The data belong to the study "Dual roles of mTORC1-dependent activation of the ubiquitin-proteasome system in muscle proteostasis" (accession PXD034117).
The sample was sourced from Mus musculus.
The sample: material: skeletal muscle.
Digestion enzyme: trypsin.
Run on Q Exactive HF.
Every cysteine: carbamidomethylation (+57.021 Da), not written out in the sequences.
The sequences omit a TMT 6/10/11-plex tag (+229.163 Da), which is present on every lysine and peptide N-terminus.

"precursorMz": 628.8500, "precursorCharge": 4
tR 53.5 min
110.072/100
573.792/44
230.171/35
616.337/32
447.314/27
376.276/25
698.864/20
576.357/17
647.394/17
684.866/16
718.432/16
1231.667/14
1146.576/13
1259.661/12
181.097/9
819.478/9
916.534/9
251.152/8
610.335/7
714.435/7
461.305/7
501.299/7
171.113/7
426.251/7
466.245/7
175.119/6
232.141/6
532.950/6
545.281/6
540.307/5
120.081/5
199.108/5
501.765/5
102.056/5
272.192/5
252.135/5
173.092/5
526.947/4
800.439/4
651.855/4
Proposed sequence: RDPFQESGLHLSPTAAEAK (confident, 99%)
Mods: only the fixed ones
Mass error: +8.8 ppm
Bonds covered: 13 of 18
Protein: Na(+)/H(+) exchange regulatory cofactor NHE-RF2 (Nherf2, Q9JHL1)
Species: Mus musculus
Stretches of unproven order: R1-D2, P3-E6, L11-S12
Peaks accounted for: 376.276 [y1], 447.314 [y2], 576.357 [y3], 647.394 [y4], 718.432 [y5], 819.478 [y6], 916.534 [y7], 501.299 [b2], 251.152 [b2++], 501.765 [b6++], 545.281 [b7++], 1146.576 [b8], 573.792 [b8++], 1259.661 [b9], 698.864 [b10++], 466.245 [b10+++], 532.950 [b12+++], 1231.667 [a9], 171.113 [int GL], 173.092 [int TA], 181.097 [int PT-H2O], 199.108 [int PT], 102.056 [imm. E], 110.072 [imm. H], 120.081 [imm. F], 230.171 [cleaved tag]